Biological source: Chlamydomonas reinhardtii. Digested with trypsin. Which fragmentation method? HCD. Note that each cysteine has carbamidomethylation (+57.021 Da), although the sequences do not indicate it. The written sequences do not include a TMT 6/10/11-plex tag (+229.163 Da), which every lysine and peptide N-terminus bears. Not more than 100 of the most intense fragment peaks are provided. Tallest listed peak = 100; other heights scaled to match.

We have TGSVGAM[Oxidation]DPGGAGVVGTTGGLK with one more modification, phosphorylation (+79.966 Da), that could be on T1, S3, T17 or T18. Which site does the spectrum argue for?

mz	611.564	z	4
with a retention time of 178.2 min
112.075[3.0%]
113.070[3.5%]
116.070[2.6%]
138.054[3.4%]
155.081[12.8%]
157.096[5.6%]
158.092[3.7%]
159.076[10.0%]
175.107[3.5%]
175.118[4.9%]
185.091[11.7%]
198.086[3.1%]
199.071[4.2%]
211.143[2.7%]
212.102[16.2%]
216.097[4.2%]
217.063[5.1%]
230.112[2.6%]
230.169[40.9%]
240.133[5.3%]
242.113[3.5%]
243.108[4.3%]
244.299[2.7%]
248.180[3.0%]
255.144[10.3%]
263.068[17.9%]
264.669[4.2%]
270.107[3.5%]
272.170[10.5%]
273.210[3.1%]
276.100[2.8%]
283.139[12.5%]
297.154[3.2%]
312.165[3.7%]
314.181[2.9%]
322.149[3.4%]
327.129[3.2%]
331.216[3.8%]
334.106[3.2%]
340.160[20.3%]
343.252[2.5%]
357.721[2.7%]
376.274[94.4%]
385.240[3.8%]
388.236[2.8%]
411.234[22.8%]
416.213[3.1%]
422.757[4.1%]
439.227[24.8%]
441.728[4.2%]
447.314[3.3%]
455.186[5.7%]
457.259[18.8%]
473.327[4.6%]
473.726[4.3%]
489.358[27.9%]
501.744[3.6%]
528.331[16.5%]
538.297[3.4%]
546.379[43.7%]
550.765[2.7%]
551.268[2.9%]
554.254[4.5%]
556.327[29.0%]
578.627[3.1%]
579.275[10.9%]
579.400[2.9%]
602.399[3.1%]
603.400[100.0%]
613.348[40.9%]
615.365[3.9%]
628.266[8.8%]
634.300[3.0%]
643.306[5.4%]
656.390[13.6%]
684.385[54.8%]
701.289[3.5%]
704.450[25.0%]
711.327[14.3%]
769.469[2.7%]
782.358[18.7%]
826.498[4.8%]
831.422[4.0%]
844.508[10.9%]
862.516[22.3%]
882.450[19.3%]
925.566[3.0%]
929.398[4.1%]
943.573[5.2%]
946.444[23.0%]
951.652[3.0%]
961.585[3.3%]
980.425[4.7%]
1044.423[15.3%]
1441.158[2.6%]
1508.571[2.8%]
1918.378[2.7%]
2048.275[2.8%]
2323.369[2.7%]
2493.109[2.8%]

Judged by b1 at 331.216 and b2 at 388.236, the fit is to S3 and not to T1. Checked against b6 at 782.358, y7 at 862.516 and b8 at 1044.423: S3 fits, no fit for T17. The observation of y5 at 704.450, b6 at 782.358 and y7 at 862.516 is consistent with S3 and inconsistent with T18. S3 bears the modification, and the peptide is TGS[Phospho]VGAM[Oxidation]DPGGAGVVGTTGGLK.

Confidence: confident, 99%
Labelled peaks:
- internal-PG, 155.08
- internal-VG, 157.10
- internal-GT, 159.08
- internal-TGG-H2O, 198.09
- internal-PGG, 212.10
- internal-TGG, 216.10
- intact tag, 230.17
- internal-GGAG, 243.11
- internal-M[Oxidation]D, 263.07
- internal-DPG, 270.11
- internal-GAM[Oxidation], 276.10
- internal-PGGA, 283.14
- internal-DPGG, 327.13
- b1, 331.22
- internal-AM[Oxidation]D, 334.11
- internal-PGGAG, 340.16
- y1, 376.27
- b2, 388.24
- y7-H2O^2, 422.76
- internal-PGGAGV, 439.23
- b3-H3PO4, 457.26
- y2, 489.36
- y3, 546.38
- b4-H3PO4, 556.33
- y4, 603.40
- b5-H3PO4, 613.35
- b6-H3PO4, 684.39
- y5, 704.45
- b5, 711.33
- b6, 782.36
- b7-H3PO4, 831.42
- y7-H2O, 844.51
- y7, 862.52
- b7, 929.40
- y8-H2O, 943.57
- b8-H3PO4, 946.44
- y8, 961.59
- b8-CH4SO, 980.43
- b8, 1044.42